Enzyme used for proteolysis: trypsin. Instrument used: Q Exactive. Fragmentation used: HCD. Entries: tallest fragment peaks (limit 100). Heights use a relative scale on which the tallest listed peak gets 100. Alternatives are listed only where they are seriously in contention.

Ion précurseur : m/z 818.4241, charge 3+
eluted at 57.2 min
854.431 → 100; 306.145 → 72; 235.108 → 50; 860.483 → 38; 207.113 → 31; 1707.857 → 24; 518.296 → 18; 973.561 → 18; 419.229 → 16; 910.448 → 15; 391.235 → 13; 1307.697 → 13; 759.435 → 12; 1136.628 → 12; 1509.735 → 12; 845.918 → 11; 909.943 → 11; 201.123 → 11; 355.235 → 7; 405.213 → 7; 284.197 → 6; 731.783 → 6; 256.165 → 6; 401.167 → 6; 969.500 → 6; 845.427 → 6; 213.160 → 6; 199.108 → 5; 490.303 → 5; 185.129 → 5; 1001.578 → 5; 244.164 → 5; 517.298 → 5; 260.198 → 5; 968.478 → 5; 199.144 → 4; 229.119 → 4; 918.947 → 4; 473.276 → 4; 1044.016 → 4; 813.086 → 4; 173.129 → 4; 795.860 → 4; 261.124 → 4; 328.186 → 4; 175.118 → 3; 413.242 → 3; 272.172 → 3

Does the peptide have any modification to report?
Yep: a diglycine remnant of ubiquitin on K17.

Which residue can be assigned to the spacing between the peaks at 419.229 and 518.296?
A residue mass of 99.068, that of valine (V), matches the observed gap of 99.067.

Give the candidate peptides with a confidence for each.
YAALVVEPTSDGNYITK[GG]QELK (0.99)

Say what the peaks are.
  185.129 int. AL
  199.108 int. PT
  199.144 int. VV
  201.123 int. VE-CO
  207.113 a2
  213.160 int. LV
  229.119 int. VE
  235.108 b2
  256.165 int. AAL
  260.198 y2
  284.197 int. ALV
  306.145 b3
  328.186 int. VVE
  355.235 int. AALV
  391.235 a4
  401.167 int. PTSD
  419.229 b4
  490.303 a5
  517.298 y4
  518.296 b5
  759.435 y5
  845.427 y14-H2O^2+
  845.918 y14-NH3^2+
  854.431 y14^2+
  860.483 y6
  909.943 y15-H2O^2+
  910.448 y15-NH3^2+
  918.947 y15^2+
  968.478 y16^2+
  973.561 y7
  1136.628 y8
  1307.697 y10
  1707.857 y14

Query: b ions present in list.
b2, b3, b4 and b5.

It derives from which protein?
DNA polymerase alpha catalytic subunit (Pola1, P33609), residues 1059 to 1079.